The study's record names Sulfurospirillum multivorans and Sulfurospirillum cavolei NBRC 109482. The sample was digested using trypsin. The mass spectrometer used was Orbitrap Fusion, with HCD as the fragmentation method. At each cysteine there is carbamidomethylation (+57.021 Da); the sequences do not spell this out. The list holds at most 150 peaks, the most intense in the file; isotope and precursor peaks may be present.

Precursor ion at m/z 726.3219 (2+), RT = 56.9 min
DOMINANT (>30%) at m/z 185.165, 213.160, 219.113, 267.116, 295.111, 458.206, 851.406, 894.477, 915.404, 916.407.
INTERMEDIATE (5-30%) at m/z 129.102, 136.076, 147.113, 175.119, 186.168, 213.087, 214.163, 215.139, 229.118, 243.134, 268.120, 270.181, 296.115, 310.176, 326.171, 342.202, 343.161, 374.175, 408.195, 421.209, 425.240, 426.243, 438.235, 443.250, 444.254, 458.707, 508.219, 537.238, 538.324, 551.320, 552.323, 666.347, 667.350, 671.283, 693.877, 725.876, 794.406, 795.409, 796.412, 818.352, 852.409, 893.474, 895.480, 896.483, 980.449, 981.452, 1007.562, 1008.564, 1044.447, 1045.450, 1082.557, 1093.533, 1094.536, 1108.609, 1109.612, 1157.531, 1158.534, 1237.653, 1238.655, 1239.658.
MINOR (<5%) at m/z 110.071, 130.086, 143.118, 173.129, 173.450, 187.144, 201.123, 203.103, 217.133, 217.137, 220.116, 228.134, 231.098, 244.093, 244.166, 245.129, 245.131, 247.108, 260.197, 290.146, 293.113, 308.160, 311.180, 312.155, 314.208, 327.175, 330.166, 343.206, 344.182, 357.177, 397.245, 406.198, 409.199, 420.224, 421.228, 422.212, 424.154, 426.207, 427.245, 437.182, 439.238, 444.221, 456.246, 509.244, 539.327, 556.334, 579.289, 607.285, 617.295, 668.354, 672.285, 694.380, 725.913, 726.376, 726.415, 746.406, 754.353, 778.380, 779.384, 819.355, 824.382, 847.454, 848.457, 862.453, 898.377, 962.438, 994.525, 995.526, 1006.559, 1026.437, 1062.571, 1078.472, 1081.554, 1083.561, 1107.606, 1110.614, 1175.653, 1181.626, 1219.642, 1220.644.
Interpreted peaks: 136.076 (immonium Y), 175.119 (y1), 267.116 (a2), 268.120 (a2 13C), 290.146 (y2), 295.111 (b2), 296.115 (b2 13C), 374.175 (internal MIE), 408.195 (b3), 409.199 (b3 13C), 426.207 (y7-CH4SO²⁺), 437.182 (y3), 444.221 (y4-CH4SO), 458.206 (y7²⁺), 458.707 (y7²⁺ 13C), 508.219 (y4), 509.244 (a4), 537.238 (b4), 607.285 (y5-CH4SO), 671.283 (y5), 672.285 (y5 13C), 754.353 (y6-CH4SO), 818.352 (y6), 819.355 (y6 13C), 851.406 (y7-CH4SO), 852.409 (y7-CH4SO 13C), 898.377 (y7-NH3), 915.404 (y7), 916.407 (y7 13C), 980.449 (y8-CH4SO), 981.452 (y8-CH4SO 13C), 1026.437 (y8-H2O), 1044.447 (y8), 1045.450 (y8 13C), 1093.533 (y9-CH4SO), 1094.536 (y9-CH4SO 13C), 1157.531 (y9), 1158.534 (y9 13C)
Putative peptide: YMIEPFYAM[Oxidation]DR (confidence 99%)
Molecular formula: C66H94N14O19S2
Calculated mass: 1450.6261 Da
Precursor error: +2.2 ppm
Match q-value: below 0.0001
Protein: Xanthine dehydrogenase accessory protein (SMUL_2094, A0AA86AMZ2)
Location: 185-195
Observed mass: 1450.629 Da
Probable co-eluting peptide: LVETIVQDIQYK (2+), giving 147.113 (y1), 213.160 (b2), 310.176 (y2), 342.202 (b3), 438.235 (y3), 443.250 (b4), 551.320 (y4), 556.334 (b5), 666.347 (y5), 794.406 (y6), 893.474 (y7), 1006.559 (y8), 1107.606 (y9)